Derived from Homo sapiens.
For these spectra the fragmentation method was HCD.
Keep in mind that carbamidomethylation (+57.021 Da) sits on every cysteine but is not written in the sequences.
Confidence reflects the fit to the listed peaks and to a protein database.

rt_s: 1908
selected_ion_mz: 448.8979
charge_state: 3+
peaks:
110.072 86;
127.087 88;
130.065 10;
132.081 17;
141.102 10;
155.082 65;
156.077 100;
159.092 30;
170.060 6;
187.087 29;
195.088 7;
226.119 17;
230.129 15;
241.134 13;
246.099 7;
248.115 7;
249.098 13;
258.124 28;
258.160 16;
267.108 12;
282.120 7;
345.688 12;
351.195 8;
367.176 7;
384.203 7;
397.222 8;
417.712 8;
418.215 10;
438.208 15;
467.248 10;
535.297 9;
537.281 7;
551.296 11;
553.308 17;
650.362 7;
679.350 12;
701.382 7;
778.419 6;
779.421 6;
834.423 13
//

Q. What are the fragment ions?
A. 156.077 is y1, 397.222 is y3, 553.308 is y5, 345.688 is y6^2, 834.423 is y8, 417.712 is y8^2, 467.248 is y9^2, 155.082 is b2, 226.119 is b3, 267.108 is y2-NH3, 127.087 is a2, 195.088 is int(HG), 230.129 is int(AW-CO), 258.124 is int(AW), 282.120 is int(GSH), 110.072 is Imm-H, 159.092 is Imm-W

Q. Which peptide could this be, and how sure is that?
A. GPAWVGSHGVLQH (almost certain)

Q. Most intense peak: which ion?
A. That peak, m/z 156.077, is y1: the last residue (H), charge 1+.